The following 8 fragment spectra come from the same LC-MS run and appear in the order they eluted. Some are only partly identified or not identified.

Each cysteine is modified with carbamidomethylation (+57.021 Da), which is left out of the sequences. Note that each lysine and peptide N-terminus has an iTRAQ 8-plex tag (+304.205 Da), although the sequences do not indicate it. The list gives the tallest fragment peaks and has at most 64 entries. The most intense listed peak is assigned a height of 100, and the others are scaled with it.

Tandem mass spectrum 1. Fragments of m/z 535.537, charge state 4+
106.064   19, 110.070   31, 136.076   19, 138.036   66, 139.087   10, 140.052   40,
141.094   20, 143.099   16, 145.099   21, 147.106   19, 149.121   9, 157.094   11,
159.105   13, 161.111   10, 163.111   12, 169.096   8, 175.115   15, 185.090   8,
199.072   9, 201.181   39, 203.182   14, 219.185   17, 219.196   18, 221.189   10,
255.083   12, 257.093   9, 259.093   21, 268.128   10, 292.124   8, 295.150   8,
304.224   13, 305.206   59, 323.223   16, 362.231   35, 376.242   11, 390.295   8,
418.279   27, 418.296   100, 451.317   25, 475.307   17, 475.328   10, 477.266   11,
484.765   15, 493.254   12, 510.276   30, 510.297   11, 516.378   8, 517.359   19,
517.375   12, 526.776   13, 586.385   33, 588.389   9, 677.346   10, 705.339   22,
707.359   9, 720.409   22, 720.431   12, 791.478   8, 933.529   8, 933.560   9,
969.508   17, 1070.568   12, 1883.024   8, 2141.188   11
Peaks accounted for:
m/z 175.115: y1 +R
m/z 510.276: y4 +PTH
m/z 720.409: y6 +PI
m/z 933.529: y9 +AAA
m/z 362.231: b1 +G
m/z 477.266: b2 +N[Deamidated]
m/z 705.339: b4 +NN
m/z 295.150: y2-NH3
m/z 493.254: y4-NH3
m/z 677.346: a4
m/z 110.070: H immonium
Matches:
  GN[Deamidated]NNVTTTVAAAPIPTHR | 35%
  GNNN[Deamidated]VTTTVAAAPIPTHR | 15%
  GNN[Deamidated]NVTTTVAAAPIPTHR | 5%
The doubt is over which residue is modified.

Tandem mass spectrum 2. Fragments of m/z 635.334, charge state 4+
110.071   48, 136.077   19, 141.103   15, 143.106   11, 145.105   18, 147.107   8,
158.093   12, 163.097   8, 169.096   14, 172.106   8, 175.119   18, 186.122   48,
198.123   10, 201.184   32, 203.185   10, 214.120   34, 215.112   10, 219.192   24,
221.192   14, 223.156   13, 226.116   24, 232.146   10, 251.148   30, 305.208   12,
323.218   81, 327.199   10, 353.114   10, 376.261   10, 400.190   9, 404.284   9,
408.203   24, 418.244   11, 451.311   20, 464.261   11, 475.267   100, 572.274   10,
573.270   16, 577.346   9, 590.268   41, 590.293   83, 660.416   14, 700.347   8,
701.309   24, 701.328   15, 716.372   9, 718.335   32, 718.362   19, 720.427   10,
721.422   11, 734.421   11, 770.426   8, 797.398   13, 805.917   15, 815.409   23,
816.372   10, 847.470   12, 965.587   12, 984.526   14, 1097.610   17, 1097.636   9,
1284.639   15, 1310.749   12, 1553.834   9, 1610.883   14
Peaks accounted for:
m/z 175.119: y1 +R
m/z 232.146: y2 +G
m/z 418.244: y4 +SV
m/z 475.267: y5 +G
m/z 590.293: y6 +N[Deamidated]
m/z 718.362: y7 +Q
m/z 815.409: y8 +P
m/z 408.203: y8++
m/z 1097.636: b7
m/z 1553.834: b11
m/z 158.093: y1-NH3
m/z 215.112: y2-NH3
m/z 572.274: y6-H2O
m/z 573.270: y6-NH3
m/z 700.347: y7-H2O
m/z 701.328: y7-NH3
m/z 797.398: y8-H2O
m/z 965.587: b6-H2O
m/z 110.071: H immonium
Matches:
  N[Deamidated]VLHLTNVDQNGLPQN[Deamidated]GSVGR | 40%
  NVLHLTNVDQN[Deamidated]GLPQN[Deamidated]GSVGR | 35%
  NVLHLTN[Deamidated]VDQNGLPQN[Deamidated]GSVGR | 10%
The doubt is over which residue is modified.

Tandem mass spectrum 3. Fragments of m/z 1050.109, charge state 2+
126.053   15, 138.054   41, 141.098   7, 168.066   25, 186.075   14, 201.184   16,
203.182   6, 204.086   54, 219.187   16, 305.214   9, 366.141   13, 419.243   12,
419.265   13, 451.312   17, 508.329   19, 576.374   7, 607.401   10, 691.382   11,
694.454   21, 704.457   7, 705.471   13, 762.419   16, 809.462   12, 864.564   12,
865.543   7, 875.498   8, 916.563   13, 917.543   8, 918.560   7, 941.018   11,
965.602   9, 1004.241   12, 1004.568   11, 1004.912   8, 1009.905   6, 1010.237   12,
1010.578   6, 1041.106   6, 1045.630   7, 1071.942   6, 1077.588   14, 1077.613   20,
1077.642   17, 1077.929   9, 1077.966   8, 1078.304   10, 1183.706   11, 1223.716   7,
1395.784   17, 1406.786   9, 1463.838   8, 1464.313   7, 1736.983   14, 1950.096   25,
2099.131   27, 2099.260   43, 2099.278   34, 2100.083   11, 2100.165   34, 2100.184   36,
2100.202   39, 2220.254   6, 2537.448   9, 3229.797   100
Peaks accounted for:
m/z 451.312: y1 +K
m/z 704.457: y4 +GPV
m/z 1223.716: y9
m/z 1736.983: y14
m/z 576.374: b3 +GTL
m/z 691.382: b4 +D
m/z 762.419: b5 +A
m/z 875.498: b6 +I
m/z 1045.630: b8 +GL
m/z 809.462: y13-H2O++
m/z 1041.106: prec-NH3++
Matches:
  GTLDAIGLHPDGPVK via the M+1 peak | 55%

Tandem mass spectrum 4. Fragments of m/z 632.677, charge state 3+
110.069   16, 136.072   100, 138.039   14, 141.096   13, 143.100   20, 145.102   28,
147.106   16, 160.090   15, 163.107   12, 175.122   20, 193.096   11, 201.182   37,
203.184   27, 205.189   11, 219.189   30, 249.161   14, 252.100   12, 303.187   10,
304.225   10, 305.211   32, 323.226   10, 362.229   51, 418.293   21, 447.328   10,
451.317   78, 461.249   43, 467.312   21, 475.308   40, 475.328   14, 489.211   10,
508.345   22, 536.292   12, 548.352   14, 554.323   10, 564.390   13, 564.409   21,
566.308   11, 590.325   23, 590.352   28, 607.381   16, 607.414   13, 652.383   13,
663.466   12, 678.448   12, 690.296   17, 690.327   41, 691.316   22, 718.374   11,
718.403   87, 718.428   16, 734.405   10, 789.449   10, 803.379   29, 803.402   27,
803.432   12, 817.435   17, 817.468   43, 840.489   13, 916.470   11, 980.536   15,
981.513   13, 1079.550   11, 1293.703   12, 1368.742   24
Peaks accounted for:
m/z 175.122: y1 +R
m/z 461.249: y4 +GTQ
m/z 690.327: y7 +GGD
m/z 803.402: y8 +I
m/z 916.470: y9 +I
m/z 1079.550: y10 +Y
m/z 362.229: b1 +G
m/z 590.352: b3 +IN[Deamidated]
m/z 718.403: b4 +Q
m/z 817.468: b5 +V
m/z 980.536: b6 +Y
m/z 447.328: a2
m/z 305.211: tag ion
Matches:
  GIN[Deamidated]QVYIIGGDGTQR | 95%

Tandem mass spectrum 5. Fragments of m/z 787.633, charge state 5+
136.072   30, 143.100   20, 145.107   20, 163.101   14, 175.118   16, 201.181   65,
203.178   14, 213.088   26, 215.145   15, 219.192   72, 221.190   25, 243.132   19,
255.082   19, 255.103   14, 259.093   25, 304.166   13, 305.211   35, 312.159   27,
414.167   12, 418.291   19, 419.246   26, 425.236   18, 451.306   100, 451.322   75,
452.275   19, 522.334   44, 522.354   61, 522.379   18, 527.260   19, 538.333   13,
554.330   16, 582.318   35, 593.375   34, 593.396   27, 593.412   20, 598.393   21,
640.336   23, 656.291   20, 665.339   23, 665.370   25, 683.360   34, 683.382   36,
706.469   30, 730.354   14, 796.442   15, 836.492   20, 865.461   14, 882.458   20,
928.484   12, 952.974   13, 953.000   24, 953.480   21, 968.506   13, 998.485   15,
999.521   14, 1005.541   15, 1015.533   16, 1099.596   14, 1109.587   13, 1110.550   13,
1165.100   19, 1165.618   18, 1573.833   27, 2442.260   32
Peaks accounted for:
m/z 451.322: y1 +K
m/z 522.354: y2 +A
m/z 593.396: y3 +A
m/z 706.469: y4 +I
m/z 419.246: b2 +GG
m/z 582.318: b3 +Y
m/z 683.360: b4 +T
m/z 796.442: b5 +I
m/z 998.485: b7 +SD
m/z 953.000: b13++
m/z 1165.100: b17++
m/z 2442.260: b18 +L
m/z 865.461: b6-H2O
m/z 554.330: a3
m/z 425.236: internal PDVI
m/z 136.072: Y immonium
m/z 305.211: tag ion
Matches:
  GGYTISDN[Deamidated]STGNKPDVILIGTGSELEIAAK | 55%
  GGYTISDNSTGN[Deamidated]KPDVILIGTGSELEIAAK | 30%
The doubt is over which residue is modified.

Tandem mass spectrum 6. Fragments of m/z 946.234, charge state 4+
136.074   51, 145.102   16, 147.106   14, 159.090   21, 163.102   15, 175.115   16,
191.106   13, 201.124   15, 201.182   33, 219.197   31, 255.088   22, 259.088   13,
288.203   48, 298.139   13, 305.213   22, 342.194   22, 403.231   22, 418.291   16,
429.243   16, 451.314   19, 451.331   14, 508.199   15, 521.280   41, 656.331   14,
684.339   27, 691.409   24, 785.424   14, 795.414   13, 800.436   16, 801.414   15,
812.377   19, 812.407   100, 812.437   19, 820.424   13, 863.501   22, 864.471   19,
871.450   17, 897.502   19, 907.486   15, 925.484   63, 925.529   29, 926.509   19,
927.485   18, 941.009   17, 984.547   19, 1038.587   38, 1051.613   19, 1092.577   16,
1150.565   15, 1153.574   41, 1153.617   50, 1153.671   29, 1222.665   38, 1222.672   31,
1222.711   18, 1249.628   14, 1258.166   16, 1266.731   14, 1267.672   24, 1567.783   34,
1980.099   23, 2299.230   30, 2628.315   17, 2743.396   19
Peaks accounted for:
m/z 288.203: y2 +LR
m/z 403.231: y3 +D
m/z 1051.613: y6 +TKD
m/z 1222.672: y8 +GN
m/z 1567.783: y11 +TEN[Deamidated]
m/z 941.009: y14++ +SLL
m/z 1092.577: y17++ +GFV
m/z 2628.315: y21
m/z 2743.396: y22 +D
m/z 521.280: b2 +TD
m/z 684.339: b3 +Y
m/z 812.407: b4 +Q
m/z 925.484: b5 +L
m/z 1038.587: b6 +I
m/z 1153.617: b7 +D
m/z 1249.628: y20-NH3++
m/z 907.486: b5-H2O
m/z 897.502: a5
m/z 201.124: internal IS
m/z 136.074: Y immonium
m/z 305.213: tag ion
Matches:
  TDYQLIDISEDGFVSLLTEN[Deamidated]GNTKDDLR via the M+1 peak | 90%

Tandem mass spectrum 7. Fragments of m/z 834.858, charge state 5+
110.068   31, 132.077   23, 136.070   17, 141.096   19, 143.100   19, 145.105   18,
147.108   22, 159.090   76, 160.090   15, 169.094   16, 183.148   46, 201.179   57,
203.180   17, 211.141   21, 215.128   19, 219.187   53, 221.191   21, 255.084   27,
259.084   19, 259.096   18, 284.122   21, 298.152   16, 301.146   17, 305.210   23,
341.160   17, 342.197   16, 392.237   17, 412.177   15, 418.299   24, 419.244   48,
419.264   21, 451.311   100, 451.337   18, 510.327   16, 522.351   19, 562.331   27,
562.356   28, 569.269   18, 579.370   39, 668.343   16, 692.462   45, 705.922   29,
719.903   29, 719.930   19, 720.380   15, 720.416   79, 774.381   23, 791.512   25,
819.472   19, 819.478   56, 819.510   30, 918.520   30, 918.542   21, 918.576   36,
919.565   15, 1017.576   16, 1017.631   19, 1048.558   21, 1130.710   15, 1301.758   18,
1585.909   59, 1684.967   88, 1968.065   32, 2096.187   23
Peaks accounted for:
m/z 451.311: y1 +K
m/z 579.370: y2 +Q
m/z 692.462: y3 +L
m/z 791.512: y4 +V
m/z 392.237: b1 +S
m/z 720.416: b4 +LTN
m/z 819.478: b5 +V
m/z 918.542: b6 +V
m/z 1017.631: b7 +V
m/z 1130.710: b8 +L
m/z 1301.758: b11 +GGG
m/z 719.930: b12++ +H
m/z 1585.909: b13 +F
m/z 1684.967: b14 +V
m/z 1968.065: b17 +PAD
m/z 1048.558: b18++ +Q
m/z 562.356: y2-NH3
m/z 918.520: b16-NH3++
m/z 169.094: internal PA
m/z 183.148: internal PL-CO
m/z 211.141: internal PL
m/z 284.122: internal PAD
m/z 412.177: internal PADQ
m/z 110.068: H immonium
m/z 159.090: W immonium
m/z 305.210: tag ion
Matches:
  SLTNVVVLGGGHFVPADQPLNAQAMIEEWVLQK via the M+1 peak | 75%
  SLTNVVVLGGGHFVPADQPLN[Deamidated]AQAMIEEWVLQK | 10%
The 1 Da shift has two readings: isotope or deamidation.

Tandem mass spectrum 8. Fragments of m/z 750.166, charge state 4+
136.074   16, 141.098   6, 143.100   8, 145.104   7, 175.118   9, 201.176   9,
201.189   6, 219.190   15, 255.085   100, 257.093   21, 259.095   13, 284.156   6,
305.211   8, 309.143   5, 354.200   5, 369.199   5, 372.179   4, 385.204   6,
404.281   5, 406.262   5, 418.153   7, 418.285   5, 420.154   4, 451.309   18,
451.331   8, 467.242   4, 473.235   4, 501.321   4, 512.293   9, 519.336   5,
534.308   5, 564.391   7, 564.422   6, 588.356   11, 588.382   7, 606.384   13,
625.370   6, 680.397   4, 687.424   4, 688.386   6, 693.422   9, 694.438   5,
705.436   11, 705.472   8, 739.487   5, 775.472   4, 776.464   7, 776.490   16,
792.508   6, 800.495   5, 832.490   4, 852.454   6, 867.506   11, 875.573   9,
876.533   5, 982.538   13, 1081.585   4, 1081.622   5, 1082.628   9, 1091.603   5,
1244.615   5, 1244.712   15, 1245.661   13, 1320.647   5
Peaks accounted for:
m/z 451.309: y1 +K
m/z 564.391: y2 +L
m/z 792.508: y4 +VE
m/z 406.262: b1 +T
m/z 519.336: b2 +L
m/z 606.384: b3 +S
m/z 705.436: b4 +V
m/z 776.490: b5 +A
m/z 775.472: y4-NH3
m/z 688.386: y10-NH3++
m/z 501.321: b2-H2O
m/z 588.356: b3-H2O
m/z 687.424: b4-H2O
m/z 305.211: tag ion
Matches:
  TLSVAVTNDNGDITTIADVVELK via the M+1 peak | 45%
  TLSVAVTN[Deamidated]DN[Deamidated]GDITTIAQVVDLK | 15%
Another sequence also explains some of the peaks.

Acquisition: Species sampled: Arachis hypogaea. Digest: trypsin. Data acquired on TripleTOF 5600.